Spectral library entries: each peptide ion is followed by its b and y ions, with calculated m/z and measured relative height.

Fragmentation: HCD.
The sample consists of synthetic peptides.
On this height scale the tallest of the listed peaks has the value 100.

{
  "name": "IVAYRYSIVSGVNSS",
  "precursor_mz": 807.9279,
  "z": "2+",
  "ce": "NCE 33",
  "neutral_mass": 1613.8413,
  "peakList": {"106.050": [6, "y1"],"193.082": [34, "y2"],"213.160": [56, "b2"],"284.197": [13, "b3"],"307.125": [33, "y3"],"406.193": [4, "y4"],"427.232": [6, "b7++"],"483.774": [5, "b8++"],"533.308": [8, "b9++"],"550.247": [15, "y6"],"603.361": [25, "b5"],"755.407": [9, "b14++"],"766.425": [6, "b6"],"853.457": [40, "b7"],"966.541": [88, "b8"],"1065.609": [90, "b9"],"1152.641": [37, "b10"],"1209.663": [100, "b11"],"1308.731": [53, "b12"],"1331.659": [10, "y12"],"1402.696": [25, "y13"],"1422.774": [15, "b13"]}
}

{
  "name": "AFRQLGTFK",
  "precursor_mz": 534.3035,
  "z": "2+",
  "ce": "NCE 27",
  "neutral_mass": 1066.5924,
  "peakList": {"147.113": [71, "y1"],"219.113": [7, "b2"],"294.181": [53, "y2"],"375.214": [13, "b3"],"387.716": [6, "b7++"],"395.229": [8, "y3"],"425.251": [3, "y7++"],"452.250": [25, "y4"],"461.251": [3, "b8++"],"498.785": [7, "y8++"],"503.272": [10, "b4"],"565.334": [8, "y5"],"616.357": [23, "b5"],"673.378": [21, "b6"],"693.393": [9, "y6"],"774.426": [76, "b7"],"849.494": [9, "y7"],"921.494": [100, "b8"]}
}

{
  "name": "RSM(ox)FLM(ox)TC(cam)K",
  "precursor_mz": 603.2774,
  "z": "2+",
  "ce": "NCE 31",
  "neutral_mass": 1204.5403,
  "peakList": {"147.113": [56, "y1"],"244.140": [3, "b2"],"307.143": [100, "y2"],"326.168": [16, "b5++"],"391.176": [12, "b3"],"399.685": [30, "b6++"],"408.191": [56, "y3"],"450.209": [9, "b7++"],"538.244": [27, "b4"],"555.227": [18, "y4"],"651.328": [70, "b5"],"668.311": [8, "y5"],"798.364": [43, "b6"],"815.379": [6, "y6"],"899.411": [39, "b7"],"1049.446": [2, "y8"],"1059.442": [26, "b8"]}
}

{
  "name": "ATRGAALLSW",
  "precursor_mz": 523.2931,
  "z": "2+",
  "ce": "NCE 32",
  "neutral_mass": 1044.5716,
  "peakList": {"205.097": [78, "y1"],"292.129": [90, "y2"],"321.190": [2, "b7++"],"329.193": [4, "b3"],"405.213": [2, "y3"],"421.248": [3, "b9++"],"457.252": [3, "b5"],"528.289": [18, "b6"],"641.373": [87, "b7"],"754.457": [100, "b8"],"841.489": [62, "b9"]}
}

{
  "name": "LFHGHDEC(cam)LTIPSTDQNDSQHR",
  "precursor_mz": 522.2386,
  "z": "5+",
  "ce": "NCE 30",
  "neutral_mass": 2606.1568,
  "peakList": {"175.119": [25, "y1"],"261.160": [5, "b2"],"264.138": [4, "y4++"],"312.178": [23, "y2"],"404.182": [18, "b10+++"],"418.688": [7, "b7++"],"428.857": [69, "y11+++"],"440.236": [13, "y3"],"442.702": [7, "y7++"],"498.703": [96, "b8++"],"500.216": [17, "y8++"],"527.268": [27, "y4"],"550.739": [28, "y9++"],"555.245": [33, "b9++"],"594.255": [37, "y10++"],"605.769": [52, "b10++"],"634.287": [16, "y16+++"],"642.295": [24, "y5"],"642.782": [100, "y11++"],"707.326": [6, "b6"],"756.338": [26, "y6"],"836.369": [13, "b7"],"884.397": [18, "y7"],"996.399": [22, "b8"],"999.424": [14, "y8"],"1100.472": [7, "y9"]}
}

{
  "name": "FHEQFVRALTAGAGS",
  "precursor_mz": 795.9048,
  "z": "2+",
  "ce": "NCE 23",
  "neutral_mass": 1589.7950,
  "peakList": {"106.050": [1, "y1"],"163.071": [5, "y2"],"234.108": [3, "y3"],"285.135": [58, "b2"],"291.130": [10, "y4"],"362.167": [17, "y5"],"414.177": [21, "b3"],"463.215": [22, "y6"],"508.259": [3, "b8++"],"542.236": [10, "b4"],"564.801": [8, "b9++"],"576.299": [5, "y7"],"615.325": [23, "b10++"],"647.336": [4, "y8"],"650.844": [34, "b11++"],"679.354": [57, "b12++"],"689.304": [8, "b5"],"714.873": [100, "b13++"],"722.371": [29, "y14++"],"743.383": [65, "b14++"],"788.373": [13, "b6"],"803.437": [18, "y9"],"902.505": [10, "y10"],"944.474": [7, "b7"],"1015.511": [6, "b8"],"1049.574": [11, "y11"],"1128.595": [29, "b9"],"1177.632": [17, "y12"],"1229.643": [13, "b10"],"1300.680": [10, "b11"],"1306.675": [40, "y13"],"1357.701": [2, "b12"]}
}

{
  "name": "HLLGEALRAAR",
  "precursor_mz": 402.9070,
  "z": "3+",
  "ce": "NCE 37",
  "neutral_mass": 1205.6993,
  "peakList": {"175.119": [46, "y1"],"237.151": [2, "y4++"],"246.156": [7, "y2"],"251.150": [48, "b2"],"293.693": [4, "y5++"],"317.193": [20, "y3"],"329.211": [34, "y6++"],"364.234": [2, "b3"],"393.733": [3, "y7++"],"421.256": [3, "b4"],"422.243": [27, "y8++"],"473.294": [2, "y4"],"478.785": [100, "y9++"],"535.327": [66, "y10++"],"550.298": [5, "b5"],"586.378": [1, "y5"],"621.336": [3, "b6"],"657.415": [3, "y6"],"786.458": [1, "y7"],"843.480": [9, "y8"],"956.564": [2, "y9"]}
}

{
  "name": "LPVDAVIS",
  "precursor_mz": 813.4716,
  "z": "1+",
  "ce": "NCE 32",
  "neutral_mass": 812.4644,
  "peakList": {"211.144": [28, "b2"],"219.134": [3, "y2"],"310.213": [13, "b3"],"425.239": [39, "b4"],"496.277": [91, "b5"],"595.345": [100, "b6"],"700.388": [3, "y7"],"708.429": [11, "b7"]}
}

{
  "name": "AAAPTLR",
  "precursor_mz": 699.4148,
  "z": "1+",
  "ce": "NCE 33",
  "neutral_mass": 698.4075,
  "peakList": {"143.081": [7, "b2"],"175.119": [100, "y1"],"214.119": [9, "b3"],"288.203": [16, "y2"],"311.171": [9, "b4"],"412.219": [11, "b5"],"486.303": [32, "y4"],"525.303": [14, "b6"],"557.341": [11, "y5"]}
}

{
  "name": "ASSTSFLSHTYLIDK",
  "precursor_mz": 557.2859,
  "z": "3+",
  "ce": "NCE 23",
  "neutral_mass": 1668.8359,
  "peakList": {"147.113": [2, "y1"],"159.076": [24, "b2"],"262.140": [3, "y2"],"375.224": [1, "y3"],"445.243": [1, "y7++"],"488.759": [3, "y8++"],"618.835": [8, "y10++"],"662.351": [27, "y11++"],"712.875": [24, "y12++"],"752.419": [2, "y6"],"756.391": [100, "y13++"],"799.907": [26, "y14++"],"889.478": [1, "y7"],"976.510": [2, "y8"]}
}